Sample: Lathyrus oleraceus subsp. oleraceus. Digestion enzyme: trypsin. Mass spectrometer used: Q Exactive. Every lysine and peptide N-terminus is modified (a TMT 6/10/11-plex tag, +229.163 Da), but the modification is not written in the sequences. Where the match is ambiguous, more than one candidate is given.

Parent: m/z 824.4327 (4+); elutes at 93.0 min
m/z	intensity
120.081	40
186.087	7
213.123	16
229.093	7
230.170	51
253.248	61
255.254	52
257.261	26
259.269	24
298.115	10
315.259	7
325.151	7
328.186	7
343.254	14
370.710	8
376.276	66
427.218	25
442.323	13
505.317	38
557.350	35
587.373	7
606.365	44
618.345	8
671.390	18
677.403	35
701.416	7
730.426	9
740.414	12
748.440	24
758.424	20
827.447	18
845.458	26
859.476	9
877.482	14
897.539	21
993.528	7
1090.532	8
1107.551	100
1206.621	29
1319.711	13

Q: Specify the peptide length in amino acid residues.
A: A total of 27 residues.

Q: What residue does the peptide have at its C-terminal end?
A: K (lysine).

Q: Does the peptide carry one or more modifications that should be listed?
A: No reportable modification.

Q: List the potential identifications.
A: LVDNSSFDVLNNSLSEVNAGIEAATEK (0.99)

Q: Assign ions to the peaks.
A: b8 = 1107.551, y1 = 376.276, whole tag = 230.170, y3 = 606.365, imm. F = 120.081, y2 = 505.317, y4 = 677.403, b3 = 557.350, b9 = 1206.621, b6 = 845.458, y5 = 748.440, b5 = 758.424, b6-H2O = 827.447, b4 = 671.390, b1 = 343.254, y6 = 877.482, b2 = 442.323, b10 = 1319.711, b5-H2O = 740.414, y5-H2O = 730.426, y6-H2O = 859.476, b8-NH3 = 1090.532, internal DVL = 328.186, a1 = 315.259, internal NA = 186.087, internal NN = 229.093

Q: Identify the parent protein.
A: Ubiquitin carboxyl-terminal hydrolase (KIW84_061413, A0A9D4W5S2, Pisum sativum), residues 254 to 280.